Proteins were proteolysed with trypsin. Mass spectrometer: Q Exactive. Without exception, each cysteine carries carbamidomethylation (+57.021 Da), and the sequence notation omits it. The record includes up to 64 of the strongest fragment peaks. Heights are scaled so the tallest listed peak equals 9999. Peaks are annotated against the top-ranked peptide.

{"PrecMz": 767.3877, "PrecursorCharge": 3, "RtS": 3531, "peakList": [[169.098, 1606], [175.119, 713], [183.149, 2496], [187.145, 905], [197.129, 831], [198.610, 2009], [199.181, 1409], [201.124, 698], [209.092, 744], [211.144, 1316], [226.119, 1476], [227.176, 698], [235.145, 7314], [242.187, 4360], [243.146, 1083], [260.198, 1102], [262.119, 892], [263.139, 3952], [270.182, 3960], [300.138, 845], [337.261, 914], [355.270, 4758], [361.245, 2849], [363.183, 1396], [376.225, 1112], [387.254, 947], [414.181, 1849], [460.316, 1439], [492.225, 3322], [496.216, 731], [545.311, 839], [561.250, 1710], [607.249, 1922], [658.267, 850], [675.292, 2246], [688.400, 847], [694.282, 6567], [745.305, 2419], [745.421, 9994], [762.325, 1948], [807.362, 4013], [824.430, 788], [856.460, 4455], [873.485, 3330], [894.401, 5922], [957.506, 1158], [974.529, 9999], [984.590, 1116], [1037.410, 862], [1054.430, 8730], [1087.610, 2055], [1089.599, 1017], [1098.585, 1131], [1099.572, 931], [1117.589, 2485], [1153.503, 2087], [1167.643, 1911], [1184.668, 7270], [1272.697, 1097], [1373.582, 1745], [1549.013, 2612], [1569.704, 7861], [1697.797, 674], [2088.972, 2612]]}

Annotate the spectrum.
1054.43 y9; 1569.70 y14; 235.15 a2; 694.28 y6; 894.40 y8; 807.36 y7; 263.14 b2; 492.23 y4; 1153.50 y10; 607.25 y5; 1373.58 y12; 363.18 y3; 984.59 b9; 376.23 b3; 1037.41 y9-NH3; 175.12 y1; 1697.80 y15

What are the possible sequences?
YVLLNKPVGYVCSLSDEMGR 99%
Likely co-fragmented peptide: IKIPAMNFNSPLTQGNNVTIK (3+), giving 242.19 b2; 260.20 y2; 355.27 b3; 361.25 y3; 460.32 y4; 688.40 y6; 745.42 y7; 873.49 y8; 974.53 y9; 1087.61 y10; 1184.67 y11